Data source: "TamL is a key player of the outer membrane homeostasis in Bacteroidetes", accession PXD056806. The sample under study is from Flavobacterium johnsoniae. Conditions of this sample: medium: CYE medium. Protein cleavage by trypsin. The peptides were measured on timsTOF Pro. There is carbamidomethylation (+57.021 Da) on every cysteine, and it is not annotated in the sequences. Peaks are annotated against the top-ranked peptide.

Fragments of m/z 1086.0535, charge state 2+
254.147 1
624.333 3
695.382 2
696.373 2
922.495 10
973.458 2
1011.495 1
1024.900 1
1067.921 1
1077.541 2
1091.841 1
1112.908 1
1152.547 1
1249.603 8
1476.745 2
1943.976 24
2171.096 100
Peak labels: 624.333 b6, 695.382 b7, 922.495 b9, 1077.541 prec-NH3++, 1152.547 y9, 1249.603 y10, 1476.745 y12, 1943.976 y17, 2171.096 prec
Rank 1: NLPGEIAQVPVDEQETYLR
Match confidence: strong
Modified residues: none | Calculated mass: 2170.0906 Da | Precursor mass error: +0.8 ppm | Backbone bonds with an ion: 5 of 18 | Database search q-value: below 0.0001